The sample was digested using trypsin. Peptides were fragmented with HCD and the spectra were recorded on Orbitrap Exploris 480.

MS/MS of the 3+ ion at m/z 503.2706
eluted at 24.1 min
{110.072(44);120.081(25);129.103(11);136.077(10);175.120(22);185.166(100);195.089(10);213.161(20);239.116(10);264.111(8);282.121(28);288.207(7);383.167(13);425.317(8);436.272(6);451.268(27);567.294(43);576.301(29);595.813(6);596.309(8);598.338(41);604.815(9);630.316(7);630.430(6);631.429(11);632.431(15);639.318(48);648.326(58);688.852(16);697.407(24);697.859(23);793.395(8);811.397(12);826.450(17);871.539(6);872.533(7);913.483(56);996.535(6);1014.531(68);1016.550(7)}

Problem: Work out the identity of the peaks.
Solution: y(1) +R at 175.12; y(2) +I at 288.21; y(3) +Y at 451.27; y(4) +F at 598.34; y(5) +V at 697.41; y(6) +E at 826.45; y(7) +S at 913.48; y(8) +T at 1014.53; y(9)²⁺ +H at 576.30; y(10)²⁺ +G at 604.82; y(11)²⁺ +S at 648.33; y(12)²⁺ +V at 697.86; b(2) +LV at 213.16; b(8) at 811.40; y(9)-H2O²⁺ at 567.29; y(11)-H2O²⁺ at 639.32; y(12)-H2O²⁺ at 688.85; b(8)-H2O at 793.40; a(2) at 185.17; GH internal at 195.09; HT internal at 239.12; SGH-H2O internal at 264.11; SGH internal at 282.12; SGHT internal at 383.17; imm. H at 110.07; imm. F at 120.08; imm. Y at 136.08

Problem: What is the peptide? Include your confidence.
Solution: LVSGHTSEVFYIR (confident)